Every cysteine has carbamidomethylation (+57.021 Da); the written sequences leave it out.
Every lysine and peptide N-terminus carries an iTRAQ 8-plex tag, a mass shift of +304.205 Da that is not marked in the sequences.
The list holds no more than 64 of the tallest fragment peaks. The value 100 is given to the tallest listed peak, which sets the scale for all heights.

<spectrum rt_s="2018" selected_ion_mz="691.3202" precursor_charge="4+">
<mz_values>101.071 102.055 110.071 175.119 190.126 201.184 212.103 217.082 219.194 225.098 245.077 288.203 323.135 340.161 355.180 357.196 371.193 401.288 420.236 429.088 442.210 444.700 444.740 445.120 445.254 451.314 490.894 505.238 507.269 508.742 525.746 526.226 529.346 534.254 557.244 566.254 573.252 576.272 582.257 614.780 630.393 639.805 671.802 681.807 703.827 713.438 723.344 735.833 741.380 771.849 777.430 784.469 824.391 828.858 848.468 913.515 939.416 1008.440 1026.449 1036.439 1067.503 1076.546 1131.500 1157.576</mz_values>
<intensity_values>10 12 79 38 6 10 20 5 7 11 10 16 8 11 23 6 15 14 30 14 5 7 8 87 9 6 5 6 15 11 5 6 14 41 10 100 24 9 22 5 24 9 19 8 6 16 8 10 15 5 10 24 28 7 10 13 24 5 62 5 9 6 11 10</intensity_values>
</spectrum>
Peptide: DSPHM[+15.9949]QDPNQADEEAM[+15.9949]TQIIR - confident, 99%
Modified residues: oxidation on M5 and oxidation on M16
Monoisotopic mass: 2761.2590 Da
Share of listed intensity explained: 55%
Backbone bonds with an ion: 16 of 20
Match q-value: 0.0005
Source protein: Nuclear transcription factor Y subunit alpha (Nfya, P18576)
Residues whose order the peaks leave open: P3-H4, M5-Q6, A11-D12
Interpreted peaks: b7^2 at 566.254, immonium H at 110.071, y1 at 175.119, b1 at 420.236, y7-CH4SO at 784.469, y5 at 630.393, internal-PN at 212.103, b9^2 at 671.802, y2 at 288.203, y6-CH4SO at 713.438, b2 at 507.269, b4^2 at 371.193, b4 at 741.380, y4 at 529.346, y3 at 401.288, y8-CH4SO at 913.515, immonium E at 102.055, b7 at 1131.500, internal-PNQ at 340.161, b6^2 at 508.742, y10-CH4SO at 1157.576, immonium Q at 101.071, b10^2 at 735.833, b7-H2O^2 at 557.244, internal-DE at 245.077, y6 at 777.430, y7 at 848.468, b7-CH4SO at 1067.503, b12^2 at 828.858, internal-PNQAD at 526.226, b8^2 at 614.780, internal-DE-CO at 217.082

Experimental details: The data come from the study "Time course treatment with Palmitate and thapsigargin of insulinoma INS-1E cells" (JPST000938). The sample was sourced from Rattus rattus. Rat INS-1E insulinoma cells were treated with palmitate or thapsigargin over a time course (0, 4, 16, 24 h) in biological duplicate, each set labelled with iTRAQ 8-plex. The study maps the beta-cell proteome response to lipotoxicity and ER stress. Conditions of this sample: material: INS-1E insulinoma cells; strain: INS-1E. The digestion used trypsin. The spectra come from LTQ Orbitrap Velos, and fragmentation was by HCD.